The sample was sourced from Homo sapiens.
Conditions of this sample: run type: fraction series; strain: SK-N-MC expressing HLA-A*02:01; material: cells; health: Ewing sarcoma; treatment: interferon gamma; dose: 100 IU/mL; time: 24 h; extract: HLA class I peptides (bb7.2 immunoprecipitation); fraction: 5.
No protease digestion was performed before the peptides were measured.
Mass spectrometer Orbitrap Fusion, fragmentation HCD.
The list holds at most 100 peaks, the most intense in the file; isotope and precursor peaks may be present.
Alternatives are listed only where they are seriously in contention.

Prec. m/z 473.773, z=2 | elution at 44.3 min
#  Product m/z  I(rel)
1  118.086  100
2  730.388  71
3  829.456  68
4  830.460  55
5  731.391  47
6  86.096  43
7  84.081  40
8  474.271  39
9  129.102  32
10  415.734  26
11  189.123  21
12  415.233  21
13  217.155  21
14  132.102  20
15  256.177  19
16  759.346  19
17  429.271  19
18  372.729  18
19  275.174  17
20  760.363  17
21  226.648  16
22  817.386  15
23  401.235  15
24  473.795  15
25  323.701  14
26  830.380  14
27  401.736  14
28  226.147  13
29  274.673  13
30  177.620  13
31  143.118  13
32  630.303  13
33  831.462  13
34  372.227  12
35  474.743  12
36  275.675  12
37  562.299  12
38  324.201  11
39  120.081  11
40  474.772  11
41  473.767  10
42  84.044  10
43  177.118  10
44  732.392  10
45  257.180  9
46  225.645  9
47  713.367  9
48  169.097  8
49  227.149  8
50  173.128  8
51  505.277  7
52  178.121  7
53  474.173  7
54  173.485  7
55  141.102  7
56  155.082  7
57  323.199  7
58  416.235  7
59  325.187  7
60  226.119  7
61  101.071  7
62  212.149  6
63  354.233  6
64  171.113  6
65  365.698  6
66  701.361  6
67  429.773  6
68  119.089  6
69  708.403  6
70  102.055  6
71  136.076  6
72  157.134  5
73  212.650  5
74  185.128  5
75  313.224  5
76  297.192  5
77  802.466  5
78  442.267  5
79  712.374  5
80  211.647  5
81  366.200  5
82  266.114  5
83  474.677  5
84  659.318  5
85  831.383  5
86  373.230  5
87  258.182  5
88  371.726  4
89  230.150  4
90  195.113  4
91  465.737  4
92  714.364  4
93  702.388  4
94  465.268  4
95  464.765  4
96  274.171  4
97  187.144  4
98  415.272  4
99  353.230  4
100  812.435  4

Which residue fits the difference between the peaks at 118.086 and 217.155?
It works out to 99.069, which fits valine (V) (residue mass 99.068).

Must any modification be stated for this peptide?
No, there is none to report.

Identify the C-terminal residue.
V (valine).

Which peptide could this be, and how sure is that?
1) KTFQGPAVV (0.98)

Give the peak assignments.
* 84.044 = Q-NH3 immonium
* 84.081 = K-NH3 immonium
* 101.071 = Q immonium
* 118.086 = y1+
* 119.089 = y1+ iso1
* 120.081 = F immonium
* 217.155 = y2+
* 226.119 = internal-GPA
* 230.150 = b2+
* 325.187 = internal-GPAV
* 365.698 = b7++
* 366.200 = b7++ iso1
* 415.233 = b8++
* 442.267 = y5+
* 464.765 = precursor-H2O++
* 465.268 = precursor-H2O++ iso1
* 505.277 = b4+
* 562.299 = b5+
* 712.374 = b7-H2O+
* 713.367 = b7-NH3+
* 730.388 = b7+
* 731.391 = b7+ iso1
* 732.392 = b7+ iso2
* 812.435 = b8-NH3+
* 829.456 = b8+
* 830.460 = b8+ iso1
* 831.462 = b8+ iso2
Another precursor seems to contribute: KLADQCTGL, charge 2, m/z 474.74; its peaks: y1+ 132.102, y2+ 189.123, b3+ 313.224, b6+ 659.318, b7+ 760.363, b8+ 817.386